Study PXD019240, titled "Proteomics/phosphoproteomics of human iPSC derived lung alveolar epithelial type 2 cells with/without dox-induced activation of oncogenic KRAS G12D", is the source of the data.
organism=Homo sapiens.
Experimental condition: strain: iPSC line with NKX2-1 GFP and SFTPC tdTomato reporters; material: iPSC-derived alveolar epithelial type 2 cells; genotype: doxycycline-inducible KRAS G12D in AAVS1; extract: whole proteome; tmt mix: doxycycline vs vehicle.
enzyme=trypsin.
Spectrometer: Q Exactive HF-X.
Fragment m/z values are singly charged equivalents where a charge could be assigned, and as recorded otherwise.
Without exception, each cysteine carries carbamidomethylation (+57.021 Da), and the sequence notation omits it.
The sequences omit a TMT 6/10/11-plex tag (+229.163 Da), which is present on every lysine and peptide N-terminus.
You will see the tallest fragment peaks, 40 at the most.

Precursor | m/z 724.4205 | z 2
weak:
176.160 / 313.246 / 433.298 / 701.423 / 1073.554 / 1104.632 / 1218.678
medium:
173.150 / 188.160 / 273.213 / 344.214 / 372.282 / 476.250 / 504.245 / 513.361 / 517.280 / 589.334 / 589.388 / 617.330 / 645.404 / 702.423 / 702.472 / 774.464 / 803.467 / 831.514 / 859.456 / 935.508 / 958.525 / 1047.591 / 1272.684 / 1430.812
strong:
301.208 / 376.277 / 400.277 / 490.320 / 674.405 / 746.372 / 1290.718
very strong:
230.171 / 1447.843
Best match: NCIEIVNK
How sure: 0.99
Modifications: only the fixed ones; Error: -0.4 ppm; Cleavages seen: 7 of 7; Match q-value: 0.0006; Taxon: Homo sapiens
Annotated peaks: 230.171 cleaved tag | 344.214 b1 | 376.277 y1 | 476.250 a2 | 490.320 y2 | 504.245 b2 | 589.334 a3 | 589.388 y3 | 617.330 b3 | 702.472 y4 | 746.372 b4 | 831.514 y5 | 859.456 b5 | 958.525 b6 | 1104.632 y7 | 1447.843 precursor